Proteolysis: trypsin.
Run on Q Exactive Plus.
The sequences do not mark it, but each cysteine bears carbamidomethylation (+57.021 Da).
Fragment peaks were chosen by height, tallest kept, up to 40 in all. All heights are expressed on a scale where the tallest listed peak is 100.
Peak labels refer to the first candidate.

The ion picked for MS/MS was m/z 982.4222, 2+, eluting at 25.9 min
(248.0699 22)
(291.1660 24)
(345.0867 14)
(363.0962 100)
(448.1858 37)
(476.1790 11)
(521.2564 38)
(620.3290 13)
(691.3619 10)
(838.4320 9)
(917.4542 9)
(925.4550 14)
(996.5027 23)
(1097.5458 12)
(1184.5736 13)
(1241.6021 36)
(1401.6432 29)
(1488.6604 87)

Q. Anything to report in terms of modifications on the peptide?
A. No modifications to list.

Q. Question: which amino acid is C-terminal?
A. Lysine [K].

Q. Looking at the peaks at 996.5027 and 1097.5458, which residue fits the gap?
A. Difference 101.0431, in line with threonine (T) (residue mass 101.0477).

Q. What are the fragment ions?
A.
* 291.1660 = y3
* 521.2564 = y5
* 620.3290 = y6
* 691.3619 = y7
* 838.4320 = y8
* 925.4550 = y9
* 996.5027 = y10
* 1097.5458 = y11
* 1184.5736 = y12
* 1241.6021 = y13
* 1401.6432 = y14
* 1488.6604 = y15
* 248.0699 = b2
* 363.0962 = b3
* 476.1790 = b4
* 345.0867 = b3-H2O
* 448.1858 = a4

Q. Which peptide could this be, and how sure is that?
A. CSDISCGSTASFAVTESGK (prob. 0.99)

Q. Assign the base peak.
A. The peak at m/z 363.0962 is b3: the first 3 residues (CSD), charge 1+.

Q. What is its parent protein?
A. RCC1-like domain-containing protein (NEZAVI_LOCUS6676, A0A9P0H7A1), residues 348 to 366.

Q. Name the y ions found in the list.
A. y3, y5, y6, y7, y8, y9, y10, y11, y12, y13, y14 and y15.